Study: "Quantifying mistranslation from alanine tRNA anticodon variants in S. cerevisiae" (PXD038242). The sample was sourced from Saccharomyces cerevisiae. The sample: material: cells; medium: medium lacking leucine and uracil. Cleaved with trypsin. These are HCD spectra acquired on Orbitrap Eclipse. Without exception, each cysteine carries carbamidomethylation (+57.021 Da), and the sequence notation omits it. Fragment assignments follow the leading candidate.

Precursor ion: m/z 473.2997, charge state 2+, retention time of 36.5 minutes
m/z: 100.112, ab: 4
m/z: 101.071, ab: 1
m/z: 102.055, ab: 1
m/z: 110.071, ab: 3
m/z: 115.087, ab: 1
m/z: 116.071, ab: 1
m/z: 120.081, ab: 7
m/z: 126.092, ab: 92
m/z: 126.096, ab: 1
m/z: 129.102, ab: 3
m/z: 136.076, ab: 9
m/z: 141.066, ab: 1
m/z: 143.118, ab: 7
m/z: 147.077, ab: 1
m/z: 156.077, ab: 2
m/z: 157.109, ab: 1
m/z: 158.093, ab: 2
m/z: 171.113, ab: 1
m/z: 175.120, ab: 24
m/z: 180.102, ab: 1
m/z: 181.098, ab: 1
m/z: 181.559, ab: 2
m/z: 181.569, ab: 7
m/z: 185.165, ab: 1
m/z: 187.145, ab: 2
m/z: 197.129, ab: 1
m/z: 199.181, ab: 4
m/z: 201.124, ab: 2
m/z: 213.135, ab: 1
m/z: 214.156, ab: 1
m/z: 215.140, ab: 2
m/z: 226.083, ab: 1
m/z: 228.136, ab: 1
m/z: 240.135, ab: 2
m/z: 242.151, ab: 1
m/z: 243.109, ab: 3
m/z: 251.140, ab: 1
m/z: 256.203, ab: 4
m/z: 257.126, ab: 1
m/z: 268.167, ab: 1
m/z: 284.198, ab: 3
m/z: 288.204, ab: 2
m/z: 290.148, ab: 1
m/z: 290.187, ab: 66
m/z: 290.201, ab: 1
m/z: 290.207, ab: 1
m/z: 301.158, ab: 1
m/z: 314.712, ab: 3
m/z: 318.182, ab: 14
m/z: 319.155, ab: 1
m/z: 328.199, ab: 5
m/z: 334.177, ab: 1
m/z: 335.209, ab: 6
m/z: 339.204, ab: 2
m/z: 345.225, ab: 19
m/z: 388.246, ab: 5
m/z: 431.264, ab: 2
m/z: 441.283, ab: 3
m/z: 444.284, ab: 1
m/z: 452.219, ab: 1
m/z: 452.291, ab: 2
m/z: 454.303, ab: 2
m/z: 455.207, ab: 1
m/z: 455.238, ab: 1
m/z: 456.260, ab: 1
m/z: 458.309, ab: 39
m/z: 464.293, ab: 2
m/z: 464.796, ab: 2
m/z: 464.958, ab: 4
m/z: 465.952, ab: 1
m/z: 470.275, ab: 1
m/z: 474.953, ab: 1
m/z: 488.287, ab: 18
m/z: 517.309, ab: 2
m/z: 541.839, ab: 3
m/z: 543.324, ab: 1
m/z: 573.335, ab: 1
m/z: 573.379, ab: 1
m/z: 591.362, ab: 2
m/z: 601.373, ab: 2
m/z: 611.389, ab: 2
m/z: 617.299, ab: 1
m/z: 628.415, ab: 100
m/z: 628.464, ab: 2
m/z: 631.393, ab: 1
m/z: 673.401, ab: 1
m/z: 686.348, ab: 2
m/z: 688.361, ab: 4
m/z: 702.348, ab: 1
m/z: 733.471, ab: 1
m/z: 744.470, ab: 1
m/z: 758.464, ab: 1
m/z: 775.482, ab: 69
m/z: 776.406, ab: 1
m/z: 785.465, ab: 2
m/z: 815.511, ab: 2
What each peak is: 175.12 -> y1 +R, 288.20 -> y2 +L, 458.31 -> y4 +VA, 628.42 -> y6 +IG, 314.71 -> y6++, 775.48 -> y7 +F, 388.25 -> y7++, 318.18 -> b2 +K[+42.0106]F, 431.26 -> b3 +I, 488.29 -> b4 +G, 157.11 -> y1-H2O, 158.09 -> y1-NH3, 441.28 -> y4-NH3, 611.39 -> y6-NH3, 758.46 -> y7-NH3, 301.16 -> b2-NH3, 470.28 -> b4-H2O, 143.12 -> a1, 290.19 -> a2, 464.29 -> precursor-H2O++, 171.11 -> int. IG, 228.14 -> int. GVA, 284.20 -> int. VAL, 120.08 -> imm F, 126.09 -> imm K(ac)-NH3, 464.80 -> precursor-H2O++ iso1
Likeliest peptide: K[+42.0106]FIGVALR
How sure: 0.98
Modifications: acetylation on K1
Intensity explained: 75%
Bond coverage: 6 of 7
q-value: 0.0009
Source protein: Large ribosomal subunit protein bL27m (MRP7, P12687)
Position in protein: 105-112
Measured neutral mass: 944.585 Da
Order not fixed by the main ion series: V5-A6